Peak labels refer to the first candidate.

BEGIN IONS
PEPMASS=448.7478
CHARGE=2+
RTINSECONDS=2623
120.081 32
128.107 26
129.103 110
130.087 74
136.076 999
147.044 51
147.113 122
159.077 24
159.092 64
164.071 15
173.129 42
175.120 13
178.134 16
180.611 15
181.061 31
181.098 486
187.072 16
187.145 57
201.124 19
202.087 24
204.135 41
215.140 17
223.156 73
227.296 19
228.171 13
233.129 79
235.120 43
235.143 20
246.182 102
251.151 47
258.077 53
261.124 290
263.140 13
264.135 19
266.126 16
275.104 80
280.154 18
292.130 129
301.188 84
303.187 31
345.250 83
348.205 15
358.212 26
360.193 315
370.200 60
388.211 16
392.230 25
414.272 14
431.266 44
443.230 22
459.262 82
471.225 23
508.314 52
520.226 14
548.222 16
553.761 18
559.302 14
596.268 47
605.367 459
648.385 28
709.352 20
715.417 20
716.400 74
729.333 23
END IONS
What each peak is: [(129.103, "y1-H2O"), (130.087, "y1-NH3"), (136.076, "imm Y"), (147.113, "y1"), (228.171, "y2-H2O"), (233.129, "internal-PY-CO"), (235.143, "internal-YV-CO"), (246.182, "y2"), (261.124, "internal-PY"), (263.140, "internal-YV"), (264.135, "a2"), (275.104, "b2-NH3"), (292.130, "b2"), (303.187, "y5++"), (345.250, "y3"), (360.193, "internal-PYV"), (459.262, "internal-PYVV"), (508.314, "y4"), (605.367, "y5"), (716.400, "y6-NH3")]
Proposed sequence: YQPYVVK
Confidence: 0.99
Mods: none
Calculated mass: 895.4804 Da
Error: +0.8 ppm
Explained intensity: 64%
Backbone bonds with an ion: 5 of 6
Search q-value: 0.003
Cleavage: one end was not made by the enzyme
Order not shown by the fragments: Y1-Q2

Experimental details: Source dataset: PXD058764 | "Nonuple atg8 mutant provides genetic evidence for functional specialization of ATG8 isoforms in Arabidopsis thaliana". The sample was prepared from Arabidopsis thaliana. Recorded for this sample: strain: Col-0; material: seedlings, 7-day-old; extract: streptavidin pull-down of biotinylated proteins, on-bead trypsin digest. The digestion used trypsin. Note that the data were acquired on Orbitrap Exploris 480 with HCD fragmentation.